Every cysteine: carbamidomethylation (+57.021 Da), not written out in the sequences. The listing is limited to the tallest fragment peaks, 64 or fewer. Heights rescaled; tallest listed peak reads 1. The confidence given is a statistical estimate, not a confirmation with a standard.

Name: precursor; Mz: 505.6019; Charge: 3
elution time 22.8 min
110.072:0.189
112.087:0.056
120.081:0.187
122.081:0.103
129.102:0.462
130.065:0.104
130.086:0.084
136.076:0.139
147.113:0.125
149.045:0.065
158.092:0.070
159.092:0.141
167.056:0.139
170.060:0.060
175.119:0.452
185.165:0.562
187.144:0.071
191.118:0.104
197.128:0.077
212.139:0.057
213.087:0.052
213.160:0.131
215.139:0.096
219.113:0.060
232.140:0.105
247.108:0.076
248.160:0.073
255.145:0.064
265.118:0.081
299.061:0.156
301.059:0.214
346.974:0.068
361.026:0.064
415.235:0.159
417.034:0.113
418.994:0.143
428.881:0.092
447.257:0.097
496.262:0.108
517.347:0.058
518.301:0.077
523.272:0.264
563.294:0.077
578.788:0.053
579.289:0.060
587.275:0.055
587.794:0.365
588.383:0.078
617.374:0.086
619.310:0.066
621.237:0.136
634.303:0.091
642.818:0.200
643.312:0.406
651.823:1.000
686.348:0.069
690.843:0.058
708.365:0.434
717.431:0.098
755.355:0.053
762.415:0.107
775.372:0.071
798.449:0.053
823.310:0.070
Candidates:
1. VLQESEQRELQR [99%]
Molecular formula: C62H107N21O23
Share of listed intensity explained: 45%
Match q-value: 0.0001
Protein match: Chemotaxis protein CheW (Moth_0741, Q2RKI0)
Taxon: Moorella thermoacetica
Ion assignments:
110.072:0.189 "n/a"
112.087:0.056 "R-NH3 immonium"
120.081:0.187 "n/a"
122.081:0.103 "n/a"
129.102:0.462 "n/a"
130.065:0.104 "n/a"
130.086:0.084 "n/a"
136.076:0.139 "n/a"
147.113:0.125 "n/a"
149.045:0.065 "n/a"
158.092:0.070 "y1-NH3+"
159.092:0.141 "n/a"
167.056:0.139 "n/a"
170.060:0.060 "n/a"
175.119:0.452 "y1+"
185.165:0.562 "a2+"
187.144:0.071 "n/a"
191.118:0.104 "n/a"
197.128:0.077 "n/a"
212.139:0.057 "n/a"
213.087:0.052 "n/a"
213.160:0.131 "b2+"
215.139:0.096 "n/a"
219.113:0.060 "n/a"
232.140:0.105 "n/a"
247.108:0.076 "n/a"
248.160:0.073 "n/a"
255.145:0.064 "n/a"
265.118:0.081 "n/a"
299.061:0.156 "n/a"
301.059:0.214 "n/a"
346.974:0.068 "n/a"
361.026:0.064 "n/a"
415.235:0.159 "y6++"
417.034:0.113 "n/a"
418.994:0.143 "n/a"
428.881:0.092 "n/a"
447.257:0.097 "n/a"
496.262:0.108 "n/a"
517.347:0.058 "n/a"
518.301:0.077 "n/a"
523.272:0.264 "y8++"
563.294:0.077 "n/a"
578.788:0.053 "y9-H2O++"
579.289:0.060 "y9-H2O++ isotope"
587.275:0.055 "n/a"
587.794:0.365 "y9++"
588.383:0.078 "n/a"
617.374:0.086 "n/a"
619.310:0.066 "n/a"
621.237:0.136 "n/a"
634.303:0.091 "n/a"
642.818:0.200 "y10-H2O++"
643.312:0.406 "y10-NH3++"
651.823:1.000 "y10++"
686.348:0.069 "n/a"
690.843:0.058 "n/a"
708.365:0.434 "y11++"
717.431:0.098 "n/a"
755.355:0.053 "n/a"
762.415:0.107 "n/a"
775.372:0.071 "n/a"
798.449:0.053 "n/a"
823.310:0.070 "n/a"

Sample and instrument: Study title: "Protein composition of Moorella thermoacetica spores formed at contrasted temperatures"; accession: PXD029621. The sample material stems from Moorella thermoacetica ATCC 39073. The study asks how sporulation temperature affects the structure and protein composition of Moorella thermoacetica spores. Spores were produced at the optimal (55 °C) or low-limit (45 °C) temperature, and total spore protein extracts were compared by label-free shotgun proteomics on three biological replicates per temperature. Spores lysed by bead beating, proteins given a short SDS-PAGE migration and in-gel trypsin digestion; nanoLC C18 75-min gradient on a Q Exactive Plus, data-dependent HCD, label-free spectral counting. The digestion used trypsin. Mass spectrometer Exactive Plus, fragmentation HCD.